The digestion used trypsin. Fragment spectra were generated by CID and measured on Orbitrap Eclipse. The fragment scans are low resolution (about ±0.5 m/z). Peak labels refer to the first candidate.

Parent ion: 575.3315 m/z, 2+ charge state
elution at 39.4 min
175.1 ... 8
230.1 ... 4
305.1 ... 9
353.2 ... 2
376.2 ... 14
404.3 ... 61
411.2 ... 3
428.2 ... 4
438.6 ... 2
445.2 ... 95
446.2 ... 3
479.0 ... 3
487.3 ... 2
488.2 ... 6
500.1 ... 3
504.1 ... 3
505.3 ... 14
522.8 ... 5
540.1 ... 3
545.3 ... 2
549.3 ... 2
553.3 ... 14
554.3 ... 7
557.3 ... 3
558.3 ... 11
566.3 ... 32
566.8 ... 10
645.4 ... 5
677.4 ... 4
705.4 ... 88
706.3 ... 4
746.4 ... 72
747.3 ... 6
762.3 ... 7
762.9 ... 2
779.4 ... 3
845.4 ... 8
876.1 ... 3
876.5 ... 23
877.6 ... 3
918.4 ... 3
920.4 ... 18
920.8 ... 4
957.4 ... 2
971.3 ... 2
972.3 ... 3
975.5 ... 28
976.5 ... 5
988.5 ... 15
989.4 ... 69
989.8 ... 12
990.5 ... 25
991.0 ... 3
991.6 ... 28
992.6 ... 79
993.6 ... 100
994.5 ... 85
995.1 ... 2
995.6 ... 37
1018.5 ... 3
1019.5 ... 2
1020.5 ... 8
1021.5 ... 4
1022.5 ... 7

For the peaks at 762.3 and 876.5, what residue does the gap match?
Spacing 114.2 -> asparagine (N), residue mass 114.0.

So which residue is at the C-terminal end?
That is arginine (R).

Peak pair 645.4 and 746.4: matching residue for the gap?
The separation is 101.0, consistent with threonine (T) at residue mass 101.0.

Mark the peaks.
| m/z | ion |
|---|---|
| 175.1 | y1 +R |
| 445.2 | y4 +GNV |
| 645.4 | y6 +AE |
| 746.4 | y7 +T |
| 404.3 | b1 +[+304.2071]-V |
| 505.3 | b2 +T |
| 705.4 | b4 +AE |
| 762.3 | b5 +G |
| 876.5 | b6 +N |
| 975.5 | b7 +V |
| 428.2 | y4-NH3 |
| 557.3 | y5-NH3 |
| 487.3 | b2-H2O |
| 558.3 | b3-H2O |
| 376.2 | a1 |
| 677.4 | a4 |
| 566.3 | prec-H2O++ |
| 446.2 | y4 iso1 |
| 706.3 | b4 iso1 |
| 747.3 | y7 iso1 |
| 877.6 | b6 iso1 |
| 976.5 | b7 iso1 |

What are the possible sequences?
[+304.2071]-VTAEGNVR
Confidence: secure

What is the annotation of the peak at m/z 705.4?
The ion b4 gives the peak at m/z 705.4; it corresponds to the first 4 residues (VTAE), charge 1+.